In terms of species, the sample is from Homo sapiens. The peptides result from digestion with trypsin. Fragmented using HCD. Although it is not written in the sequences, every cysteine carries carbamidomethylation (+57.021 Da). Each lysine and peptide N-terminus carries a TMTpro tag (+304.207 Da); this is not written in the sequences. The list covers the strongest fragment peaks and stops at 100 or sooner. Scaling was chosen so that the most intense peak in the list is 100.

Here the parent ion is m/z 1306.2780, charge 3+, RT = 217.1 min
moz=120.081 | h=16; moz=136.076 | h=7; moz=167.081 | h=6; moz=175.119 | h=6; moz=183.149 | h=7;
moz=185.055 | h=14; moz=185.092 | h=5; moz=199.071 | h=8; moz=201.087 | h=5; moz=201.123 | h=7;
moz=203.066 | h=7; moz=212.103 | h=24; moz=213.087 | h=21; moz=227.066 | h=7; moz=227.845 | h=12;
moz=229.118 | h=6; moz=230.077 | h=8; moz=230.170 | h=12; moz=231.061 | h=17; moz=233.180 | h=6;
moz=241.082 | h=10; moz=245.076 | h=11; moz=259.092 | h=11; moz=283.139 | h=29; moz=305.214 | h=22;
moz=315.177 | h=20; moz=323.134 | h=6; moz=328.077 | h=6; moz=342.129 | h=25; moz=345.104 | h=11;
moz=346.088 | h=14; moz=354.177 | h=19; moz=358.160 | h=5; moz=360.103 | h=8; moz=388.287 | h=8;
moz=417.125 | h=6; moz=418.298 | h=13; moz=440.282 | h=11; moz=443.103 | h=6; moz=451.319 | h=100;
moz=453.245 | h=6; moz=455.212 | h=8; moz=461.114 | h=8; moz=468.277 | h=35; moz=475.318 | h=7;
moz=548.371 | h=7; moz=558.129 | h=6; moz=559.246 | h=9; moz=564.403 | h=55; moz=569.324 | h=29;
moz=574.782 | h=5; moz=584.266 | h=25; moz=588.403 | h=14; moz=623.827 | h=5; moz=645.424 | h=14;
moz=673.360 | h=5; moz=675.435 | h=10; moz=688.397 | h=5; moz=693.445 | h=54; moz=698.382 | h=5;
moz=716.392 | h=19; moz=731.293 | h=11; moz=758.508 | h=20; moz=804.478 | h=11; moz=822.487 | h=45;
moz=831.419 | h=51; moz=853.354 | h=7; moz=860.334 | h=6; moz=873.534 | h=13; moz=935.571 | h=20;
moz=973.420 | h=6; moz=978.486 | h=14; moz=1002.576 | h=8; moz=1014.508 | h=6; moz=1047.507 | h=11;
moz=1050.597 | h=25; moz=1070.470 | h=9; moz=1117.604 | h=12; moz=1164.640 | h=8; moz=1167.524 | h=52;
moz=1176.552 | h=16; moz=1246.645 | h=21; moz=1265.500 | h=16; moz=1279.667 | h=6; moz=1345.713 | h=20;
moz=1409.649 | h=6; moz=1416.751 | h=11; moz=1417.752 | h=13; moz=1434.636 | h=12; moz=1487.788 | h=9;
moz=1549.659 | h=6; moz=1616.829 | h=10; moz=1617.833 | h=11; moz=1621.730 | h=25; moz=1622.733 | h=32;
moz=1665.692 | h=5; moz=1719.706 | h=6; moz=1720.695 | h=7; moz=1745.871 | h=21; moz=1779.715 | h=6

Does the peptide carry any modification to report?
Yes, report phosphorylation on S33.

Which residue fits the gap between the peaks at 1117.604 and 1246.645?
The spacing comes out at 129.041. That corresponds to glutamate (E), residue mass 129.043.

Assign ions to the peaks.
y(1)	175.119
PNA internal	283.139
cleaved tag	305.214
y(3)-H3PO4	315.177
PDE internal	342.129
PNAA internal	354.177
IDE internal	358.160
DED internal	360.103
GDED internal	417.125
b(1)	418.298
PNAAV internal	453.245
PDEI internal	455.212
b(2)	475.318
y(5)-H3PO4	559.246
y(11)-H3PO4++	584.266
b(3)	588.403
b(4)	645.424
y(7)-H3PO4	731.293
b(5)	758.508
y(8)-H3PO4	860.334
b(6)	873.534
y(9)-H3PO4	973.420
b(7)	1002.576
y(10)-H3PO4	1070.470
b(8)	1117.604
y(11)-H3PO4	1167.524
b(9)	1246.645
y(11)	1265.500
b(10)	1345.713
y(13)-H3PO4	1409.649
b(11)	1416.751
b(11) 13C	1417.752
b(12)	1487.788
b(13)	1616.829
b(13) 13C	1617.833
y(15)-H3PO4	1621.730
y(15)-H3PO4 13C	1622.733
y(15)	1719.706
b(14)	1745.871

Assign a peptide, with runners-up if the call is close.
LGLGIDEDEVAAEEPNAAVPDEIPPLEGDEDAS[+79.9663]R
Estimated probability: 99%

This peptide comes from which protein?
Heat shock protein HSP 90-beta (HSP90AB1, P08238), residues 686 to 719.

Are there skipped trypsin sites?
Missed sites: 0.